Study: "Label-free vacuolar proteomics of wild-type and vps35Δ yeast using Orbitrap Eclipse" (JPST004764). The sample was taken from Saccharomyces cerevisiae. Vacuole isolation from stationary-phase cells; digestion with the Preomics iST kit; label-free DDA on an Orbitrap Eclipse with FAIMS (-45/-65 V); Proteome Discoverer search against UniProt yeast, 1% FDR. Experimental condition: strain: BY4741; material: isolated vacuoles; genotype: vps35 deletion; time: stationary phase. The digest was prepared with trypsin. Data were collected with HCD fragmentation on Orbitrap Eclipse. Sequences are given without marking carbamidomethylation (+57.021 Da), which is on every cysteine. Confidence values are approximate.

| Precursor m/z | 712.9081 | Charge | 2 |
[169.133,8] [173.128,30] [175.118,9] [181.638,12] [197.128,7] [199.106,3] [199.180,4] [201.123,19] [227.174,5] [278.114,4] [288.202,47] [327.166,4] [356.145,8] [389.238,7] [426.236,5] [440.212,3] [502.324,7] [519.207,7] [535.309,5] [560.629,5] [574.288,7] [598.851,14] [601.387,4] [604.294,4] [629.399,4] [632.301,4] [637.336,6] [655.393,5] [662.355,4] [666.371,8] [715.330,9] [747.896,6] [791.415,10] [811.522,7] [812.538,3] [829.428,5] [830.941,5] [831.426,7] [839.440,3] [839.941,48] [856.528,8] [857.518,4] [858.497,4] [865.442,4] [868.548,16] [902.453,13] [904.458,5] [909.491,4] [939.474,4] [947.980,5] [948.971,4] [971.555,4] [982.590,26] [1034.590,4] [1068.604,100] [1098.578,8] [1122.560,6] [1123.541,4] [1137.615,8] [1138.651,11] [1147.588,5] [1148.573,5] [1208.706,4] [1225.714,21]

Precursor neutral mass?
1423.802 Da [(m/z − 1.00728) × 2].

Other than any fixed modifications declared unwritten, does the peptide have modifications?
No modifications to list.

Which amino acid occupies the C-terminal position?
R (arginine).

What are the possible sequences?
1) DIKPDNILIDIR | 0.99

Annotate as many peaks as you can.
y9+ 1068.604, y2+ 288.202, a2+ 201.123, y10++ 598.851, y1+ 175.118, b10+ 1137.615, y7+ 856.528, y11++ 655.393, b8+ 909.491, y8+ 971.555, y5+ 629.399, int. PDNI 440.212